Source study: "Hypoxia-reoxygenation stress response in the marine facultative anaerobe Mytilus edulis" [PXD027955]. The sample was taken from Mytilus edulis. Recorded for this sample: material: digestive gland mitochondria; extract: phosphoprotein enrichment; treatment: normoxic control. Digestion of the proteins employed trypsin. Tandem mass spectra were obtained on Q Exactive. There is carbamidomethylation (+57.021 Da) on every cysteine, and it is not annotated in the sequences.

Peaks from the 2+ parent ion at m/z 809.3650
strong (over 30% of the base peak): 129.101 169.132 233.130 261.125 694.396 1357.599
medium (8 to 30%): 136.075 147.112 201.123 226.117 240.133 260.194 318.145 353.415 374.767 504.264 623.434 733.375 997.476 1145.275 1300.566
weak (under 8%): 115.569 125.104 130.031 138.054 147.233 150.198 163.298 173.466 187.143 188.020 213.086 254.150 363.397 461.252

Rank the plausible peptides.
M[Oxidation]IGTSDTYTQEDIK (99%)

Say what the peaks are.
y1-H2O	129.101
Y immonium	136.075
y1	147.112
a2	233.130
b3-CH4SO	254.150
y2	260.194
b2	261.125
b3	318.145
y4	504.264
y6	733.375
y8	997.476
y11	1300.566
y12	1357.599

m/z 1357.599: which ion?
Assignment for m/z 1357.599: y12, i.e. the last 12 residues (GTSDTYTQEDIK), charge 1+.